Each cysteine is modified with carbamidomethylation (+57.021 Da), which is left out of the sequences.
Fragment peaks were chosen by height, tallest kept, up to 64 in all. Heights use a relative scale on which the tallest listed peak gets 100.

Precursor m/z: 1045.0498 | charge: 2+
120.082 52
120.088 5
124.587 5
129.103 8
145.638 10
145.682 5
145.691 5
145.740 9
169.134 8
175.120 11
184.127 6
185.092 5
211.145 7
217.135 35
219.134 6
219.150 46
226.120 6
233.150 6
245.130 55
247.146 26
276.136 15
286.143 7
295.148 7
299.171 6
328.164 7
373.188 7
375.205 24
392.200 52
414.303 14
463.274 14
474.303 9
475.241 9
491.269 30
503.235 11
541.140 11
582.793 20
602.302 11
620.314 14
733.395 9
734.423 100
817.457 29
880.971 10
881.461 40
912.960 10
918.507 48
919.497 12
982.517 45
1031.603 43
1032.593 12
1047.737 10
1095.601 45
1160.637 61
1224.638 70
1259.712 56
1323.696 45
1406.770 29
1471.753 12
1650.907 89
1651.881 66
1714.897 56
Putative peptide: VFQPFFVELTM(ox)PYSVIR
ID confidence: very high, 99%
Also possible: nothing close
Chemical formula: C101H149N21O25S | Calculated monoisotopic mass: 2088.0754 Da | Precursor error: +4.6 ppm | Cleavages seen: 10 of 16 | Protein: Alpha-2-macroglobulin (A2M, Q7SIH1) | Species: Bos taurus
Ion assignments: 120.082 Imm-F, 175.120 y1, 219.150 a2, 247.146 b2, 373.188 internal FQP, 375.205 b3, 392.200 internal PFF, 474.303 y4, 491.269 internal PFFV, 602.302 b5-NH3, 620.314 internal PFFVE, 733.395 internal PFFVEL, 734.423 y6, 817.457 y7-CH4SO, 881.461 y7, 918.507 y8-CH4SO, 982.517 y8, 1095.601 y9, 1160.637 y10-CH4SO, 1224.638 y10, 1259.712 y11-CH4SO, 1323.696 y11, 1406.770 y12-CH4SO, 1650.907 y14-CH4SO, 1714.897 y14

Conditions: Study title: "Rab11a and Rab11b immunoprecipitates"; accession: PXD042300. The biological material was derived from Homo sapiens. The sample: strain: HEK293T; material: cell lysate immunoprecipitate; genotype: transient overexpression of 3xFLAG-RAB11B; treatment: pull-down bait: FLAG-RAB11B; extract: anti-FLAG M2 immunoprecipitate, SDS-PAGE in-gel trypsin digest. The enzyme used for digestion was trypsin. Fragmentation was carried out by HCD, with Q Exactive HF as the instrument.